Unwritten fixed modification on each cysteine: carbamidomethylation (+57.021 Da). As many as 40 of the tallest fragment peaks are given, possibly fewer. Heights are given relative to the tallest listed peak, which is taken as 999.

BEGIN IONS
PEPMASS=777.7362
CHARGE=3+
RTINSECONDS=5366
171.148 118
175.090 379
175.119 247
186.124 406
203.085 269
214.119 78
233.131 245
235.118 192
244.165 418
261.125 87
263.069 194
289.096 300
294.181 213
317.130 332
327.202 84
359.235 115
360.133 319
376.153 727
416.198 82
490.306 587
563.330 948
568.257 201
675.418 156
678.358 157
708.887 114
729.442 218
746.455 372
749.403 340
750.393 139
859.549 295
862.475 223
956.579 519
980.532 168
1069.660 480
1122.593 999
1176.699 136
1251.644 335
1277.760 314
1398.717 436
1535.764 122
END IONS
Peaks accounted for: 175.090 -> a2, 175.119 -> y1, 186.124 -> internal NV-CO, 203.085 -> b2, 214.119 -> internal NV, 233.131 -> internal PY-CO, 235.118 -> internal PH, 261.125 -> internal PY, 317.130 -> b3, 327.202 -> internal NVL, 359.235 -> y3, 416.198 -> b4, 563.330 -> y5, 678.358 -> y6, 749.403 -> y7, 862.475 -> y8, 1122.593 -> y10, 1251.644 -> y11, 1398.717 -> y12, 1535.764 -> y13
Best hit: AMNVLLGPHFEPYLADFGLAR [99%]
Modifications: none; Formula: C109H163N27O28S; Share of listed intensity explained: 50%; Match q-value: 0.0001

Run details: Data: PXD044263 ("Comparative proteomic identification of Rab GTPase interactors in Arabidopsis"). Source species: Arabidopsis thaliana. Sample details: strain: Col-0; material: roots; treatment: naphthyl acetic acid; dose: 5 µM; time: 3 days after treatment (17 days growth); medium: 0.3x Murashige and Skoog, 1% sucrose, liquid; extract: anti-GFP co-immunoprecipitation of crosslinked microsomes. Digestion of the proteins employed trypsin. Tandem mass spectra were obtained on Q Exactive.